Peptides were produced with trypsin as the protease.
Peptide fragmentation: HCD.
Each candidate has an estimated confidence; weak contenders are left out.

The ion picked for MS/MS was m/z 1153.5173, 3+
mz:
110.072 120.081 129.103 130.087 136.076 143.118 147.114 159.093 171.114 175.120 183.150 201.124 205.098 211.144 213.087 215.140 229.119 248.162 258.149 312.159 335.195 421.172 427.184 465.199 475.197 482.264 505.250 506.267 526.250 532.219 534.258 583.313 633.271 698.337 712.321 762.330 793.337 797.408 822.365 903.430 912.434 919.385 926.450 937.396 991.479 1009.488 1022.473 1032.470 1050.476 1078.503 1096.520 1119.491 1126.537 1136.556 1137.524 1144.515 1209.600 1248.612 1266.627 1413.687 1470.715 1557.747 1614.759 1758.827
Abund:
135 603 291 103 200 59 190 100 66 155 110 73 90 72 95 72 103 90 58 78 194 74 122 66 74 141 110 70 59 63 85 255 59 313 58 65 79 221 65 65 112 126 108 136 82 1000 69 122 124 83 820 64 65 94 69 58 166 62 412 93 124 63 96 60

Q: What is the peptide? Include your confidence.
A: IDTGFGSDSGISSGGTGGFGSGSGFGLSPDVDTFSTK [very high, 99%]

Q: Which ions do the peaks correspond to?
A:
m/z 120.081: imm. F
m/z 129.103: y1-H2O
m/z 130.087: y1-NH3
m/z 143.118: internal GI-CO
m/z 147.114: y1
m/z 159.093: y3-H2O²⁺
m/z 171.114: internal GI
m/z 201.124: a2
m/z 205.098: internal GF
m/z 213.087: internal PD
m/z 229.119: b2
m/z 248.162: y2
m/z 312.159: b3-H2O
m/z 335.195: y3
m/z 421.172: internal DTGF
m/z 427.184: internal PDVD
m/z 482.264: y4
m/z 505.250: y9²⁺
m/z 506.267: a5
m/z 534.258: b5
m/z 583.313: y5
m/z 698.337: y6
m/z 793.337: b8
m/z 797.408: y7
m/z 912.434: y8
m/z 919.385: b10-H2O
m/z 937.396: b10
m/z 991.479: y9-H2O
m/z 1009.488: y9
m/z 1032.470: b11-H2O
m/z 1050.476: b11
m/z 1078.503: y10-H2O
m/z 1096.520: y10
m/z 1119.491: b12-H2O
m/z 1137.524: b12
m/z 1209.600: y11
m/z 1248.612: y12-H2O
m/z 1266.627: y12
m/z 1413.687: y13
m/z 1470.715: y14
m/z 1557.747: y15
m/z 1614.759: y16
m/z 1758.827: y18

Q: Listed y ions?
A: y1, y2, y3, y4, y5, y6, y7, y8, y9, y10, y11, y12, y13, y14, y15, y16 and y18.